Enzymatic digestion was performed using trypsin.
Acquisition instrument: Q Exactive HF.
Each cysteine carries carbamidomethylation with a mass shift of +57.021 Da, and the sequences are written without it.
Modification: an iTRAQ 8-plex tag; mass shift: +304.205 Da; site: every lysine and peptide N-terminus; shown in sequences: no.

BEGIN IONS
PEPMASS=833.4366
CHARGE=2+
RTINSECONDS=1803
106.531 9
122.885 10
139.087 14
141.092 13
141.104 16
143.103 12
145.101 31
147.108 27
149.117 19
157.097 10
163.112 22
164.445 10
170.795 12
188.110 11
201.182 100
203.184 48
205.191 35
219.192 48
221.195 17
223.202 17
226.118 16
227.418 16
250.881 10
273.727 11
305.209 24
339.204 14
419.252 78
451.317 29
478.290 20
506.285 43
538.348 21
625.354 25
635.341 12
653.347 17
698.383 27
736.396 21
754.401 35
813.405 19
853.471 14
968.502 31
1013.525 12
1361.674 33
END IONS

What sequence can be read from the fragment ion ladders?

The 2+ precursor at m/z 833.4366 corresponds to a neutral mass of 1664.859 Da.

y ions, from the C-terminus, starting at water plus a proton (19.018):
y1 451.317: +432.299 = K(+304.21)
y2 538.348: +87.031 = S
y3 698.383: +160.035 = C(+57.02)
y4 813.405: +115.022 = D
y6 1013.525: +200.120 = a mass that would fit L/I + S, or T + V
Last y -> MH+ (whole peptide): 652.34 = a gap (residues unknown)

b fragments, read from the N-terminus, starting with one proton (1.007):
b1 419.252: +418.245 = N with the terminal +304.21
b2 506.285: +87.033 = S
b3 653.347: +147.062 = F
b4 754.401: +101.054 = T
b5 853.471: +99.070 = V
b6 968.502: +115.031 = D
From the final b ion to the full peptide (MH+, water subtracted): 679.35 = a gap (residues unknown)

The assignment is NSFTVDCSK, and calculation gives its mass as 1664.865 Da.

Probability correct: 99%
Annotated peaks: {"451.317": "y1", "538.348": "y2", "698.383": "y3", "813.405": "y4", "1013.525": "y6", "419.252": "b1", "506.285": "b2", "653.347": "b3", "754.401": "b4", "853.471": "b5", "968.502": "b6", "635.341": "b3-H2O", "736.396": "b4-H2O", "478.290": "a2", "625.354": "a3"}